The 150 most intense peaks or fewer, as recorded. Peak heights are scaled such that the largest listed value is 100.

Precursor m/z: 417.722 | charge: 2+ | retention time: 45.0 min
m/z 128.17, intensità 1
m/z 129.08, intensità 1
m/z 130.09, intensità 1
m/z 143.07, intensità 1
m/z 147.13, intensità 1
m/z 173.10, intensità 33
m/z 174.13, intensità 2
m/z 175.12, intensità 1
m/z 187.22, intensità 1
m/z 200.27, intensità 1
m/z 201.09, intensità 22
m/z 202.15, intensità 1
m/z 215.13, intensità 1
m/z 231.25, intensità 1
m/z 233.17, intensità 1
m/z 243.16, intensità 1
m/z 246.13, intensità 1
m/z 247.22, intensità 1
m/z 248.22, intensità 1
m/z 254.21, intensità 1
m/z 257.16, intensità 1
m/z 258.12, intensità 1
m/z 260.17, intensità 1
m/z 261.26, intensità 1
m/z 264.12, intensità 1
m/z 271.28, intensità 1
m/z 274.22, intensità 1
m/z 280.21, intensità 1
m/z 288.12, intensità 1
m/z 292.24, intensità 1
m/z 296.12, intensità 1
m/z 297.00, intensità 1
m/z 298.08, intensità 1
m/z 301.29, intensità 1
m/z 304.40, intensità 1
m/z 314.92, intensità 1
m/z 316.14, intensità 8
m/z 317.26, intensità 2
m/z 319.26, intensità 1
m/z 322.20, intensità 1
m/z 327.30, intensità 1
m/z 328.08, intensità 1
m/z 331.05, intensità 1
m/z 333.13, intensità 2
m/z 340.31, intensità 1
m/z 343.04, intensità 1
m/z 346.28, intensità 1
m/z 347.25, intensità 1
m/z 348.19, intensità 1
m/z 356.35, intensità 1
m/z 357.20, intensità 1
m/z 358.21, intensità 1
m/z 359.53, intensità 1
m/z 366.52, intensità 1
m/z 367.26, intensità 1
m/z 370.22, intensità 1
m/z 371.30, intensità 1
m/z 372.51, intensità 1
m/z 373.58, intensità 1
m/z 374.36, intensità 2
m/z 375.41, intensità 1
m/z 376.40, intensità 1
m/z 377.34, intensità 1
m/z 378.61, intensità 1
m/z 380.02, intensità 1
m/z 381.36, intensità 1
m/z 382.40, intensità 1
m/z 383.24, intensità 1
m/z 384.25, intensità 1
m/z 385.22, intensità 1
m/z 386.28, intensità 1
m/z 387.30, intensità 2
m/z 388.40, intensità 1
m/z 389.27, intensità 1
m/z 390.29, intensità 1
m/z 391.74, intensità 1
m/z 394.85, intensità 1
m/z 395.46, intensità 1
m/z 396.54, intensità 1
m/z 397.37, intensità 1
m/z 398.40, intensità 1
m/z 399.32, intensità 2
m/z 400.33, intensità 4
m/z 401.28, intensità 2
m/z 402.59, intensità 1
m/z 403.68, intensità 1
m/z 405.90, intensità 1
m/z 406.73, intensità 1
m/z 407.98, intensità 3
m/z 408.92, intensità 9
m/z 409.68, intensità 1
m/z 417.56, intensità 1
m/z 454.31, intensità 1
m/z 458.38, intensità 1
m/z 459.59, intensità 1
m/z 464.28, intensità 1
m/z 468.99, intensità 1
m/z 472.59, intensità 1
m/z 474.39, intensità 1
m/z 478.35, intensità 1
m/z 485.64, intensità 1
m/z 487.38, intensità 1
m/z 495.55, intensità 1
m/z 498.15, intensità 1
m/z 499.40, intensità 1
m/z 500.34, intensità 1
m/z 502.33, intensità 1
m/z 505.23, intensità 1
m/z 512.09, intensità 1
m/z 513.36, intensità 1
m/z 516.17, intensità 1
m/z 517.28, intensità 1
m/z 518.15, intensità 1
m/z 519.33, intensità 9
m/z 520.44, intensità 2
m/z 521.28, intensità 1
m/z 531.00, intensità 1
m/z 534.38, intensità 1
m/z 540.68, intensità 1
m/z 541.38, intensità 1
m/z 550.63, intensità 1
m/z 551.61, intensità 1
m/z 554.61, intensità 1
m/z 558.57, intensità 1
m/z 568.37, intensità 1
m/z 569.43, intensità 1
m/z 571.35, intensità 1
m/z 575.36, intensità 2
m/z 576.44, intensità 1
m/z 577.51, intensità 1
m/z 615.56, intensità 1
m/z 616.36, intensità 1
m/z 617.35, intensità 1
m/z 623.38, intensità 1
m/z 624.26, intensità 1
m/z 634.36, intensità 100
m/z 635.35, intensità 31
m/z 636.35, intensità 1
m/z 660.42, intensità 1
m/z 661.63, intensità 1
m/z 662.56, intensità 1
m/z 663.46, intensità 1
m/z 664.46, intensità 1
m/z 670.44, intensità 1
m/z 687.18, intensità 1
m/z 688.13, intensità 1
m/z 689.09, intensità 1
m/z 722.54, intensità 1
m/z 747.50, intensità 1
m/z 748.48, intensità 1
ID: SLDVSWK
Posterior probability: 0.99
Alternative assignments: none close
Theoretical neutral mass: 833.4283 Da | Explained intensity: 78% | Bonds covered: 3 of 6 | Observed mass: 833.429 Da | Residues whose order the peaks leave open: V4-K7
Fragment annotation: 634.36: y5 | 173.10: a2 | 635.35: y5 13C | 201.09: b2 | 519.33: y4 | 408.92: precursor-H2O++ | 316.14: b3 | 387.30: a4 | 520.44: y4 13C | 374.36: y6++

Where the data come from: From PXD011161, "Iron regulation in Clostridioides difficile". Sample species: Clostridioides difficile 050-P50-2011. The proteins had been digested by trypsin. Peptides were fragmented with CID and the spectra were recorded on LTQ Orbitrap Elite. Fragment masses are of low resolution, good to about 0.5 m/z.